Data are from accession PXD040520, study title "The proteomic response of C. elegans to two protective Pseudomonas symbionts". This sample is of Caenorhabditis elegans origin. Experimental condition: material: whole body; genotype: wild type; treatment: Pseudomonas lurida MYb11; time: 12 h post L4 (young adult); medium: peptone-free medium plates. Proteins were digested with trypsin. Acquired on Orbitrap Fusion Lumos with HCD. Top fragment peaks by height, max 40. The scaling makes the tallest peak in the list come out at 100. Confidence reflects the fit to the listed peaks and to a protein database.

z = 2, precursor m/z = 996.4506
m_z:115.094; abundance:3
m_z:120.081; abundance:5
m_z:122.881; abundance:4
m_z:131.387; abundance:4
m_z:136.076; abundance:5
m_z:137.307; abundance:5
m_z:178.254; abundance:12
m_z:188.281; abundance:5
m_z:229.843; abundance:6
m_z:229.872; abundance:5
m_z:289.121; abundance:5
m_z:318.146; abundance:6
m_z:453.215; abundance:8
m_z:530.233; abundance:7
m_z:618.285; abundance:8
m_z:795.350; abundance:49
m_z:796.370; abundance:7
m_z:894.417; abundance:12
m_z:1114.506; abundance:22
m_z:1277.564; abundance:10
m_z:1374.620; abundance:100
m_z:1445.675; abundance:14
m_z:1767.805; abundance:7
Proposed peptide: FDLGNAPYGYVPFC[Carbamidomethyl]ESR
How sure: highly likely, 90%
Mods: carbamidomethylation on C14 | Calculated monoisotopic mass: 1990.8883 Da | Precursor mass error: -0.9 ppm | Bond coverage: 6 of 16 | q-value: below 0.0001 | Neutral mass: 1990.887 Da | Order not shown by the fragments: F1-N5, G9-Y10, P12-R17
Peak annotations:
795.350 → y6
894.417 → y7
1114.506 → y9
1277.564 → y10
1374.620 → y11
1445.675 → y12
618.285 → b6
530.233 → b5-17
318.146 → internal PYG
120.081 → immonium F
136.076 → immonium Y